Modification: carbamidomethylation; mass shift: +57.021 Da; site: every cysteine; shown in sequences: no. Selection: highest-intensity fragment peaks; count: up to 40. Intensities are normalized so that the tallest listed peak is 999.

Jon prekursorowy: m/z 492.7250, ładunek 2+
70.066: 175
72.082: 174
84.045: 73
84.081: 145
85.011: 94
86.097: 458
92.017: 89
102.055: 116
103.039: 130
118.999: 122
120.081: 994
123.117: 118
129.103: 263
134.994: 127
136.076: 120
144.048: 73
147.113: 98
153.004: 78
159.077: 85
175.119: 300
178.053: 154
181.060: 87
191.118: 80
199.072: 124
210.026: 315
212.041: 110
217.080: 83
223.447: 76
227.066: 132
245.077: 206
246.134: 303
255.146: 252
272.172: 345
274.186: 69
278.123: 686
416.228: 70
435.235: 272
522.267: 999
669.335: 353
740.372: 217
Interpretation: EDAFSYPR
Conf.: 99%
Not ruled out: nothing close
PTMs: none
Explained intensity: 53%
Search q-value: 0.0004
From protein: 26S proteasome regulatory subunit RPN2 (RPN2, P32565)
Residues the ladder does not order: E1-D2
Matched peaks: y1+ 175.119, y2+ 272.172, y3+ 435.235, y4+ 522.267, y5+ 669.335, y6+ 740.372, b2+ 245.077, y2-NH3+ 255.146, b2-H2O+ 227.066, a1+ 102.055, a2+ 217.080, imm. P 70.066, imm. E-H2O 84.045, imm. F 120.081, imm. Y 136.076

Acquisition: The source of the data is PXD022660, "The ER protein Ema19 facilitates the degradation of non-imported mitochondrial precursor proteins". Organisms in this study: Chlamydomonas reinhardtii and Saccharomyces cerevisiae. Sample conditions: material: cell lysate; medium: full medium with 2% glucose; extract: GFP-Trap co-immunoprecipitation, on-bead tryptic digest. Digested with trypsin. Instrument: Q Exactive HF. Fragments with a clear isotope pattern were recalculated as singly charged ions.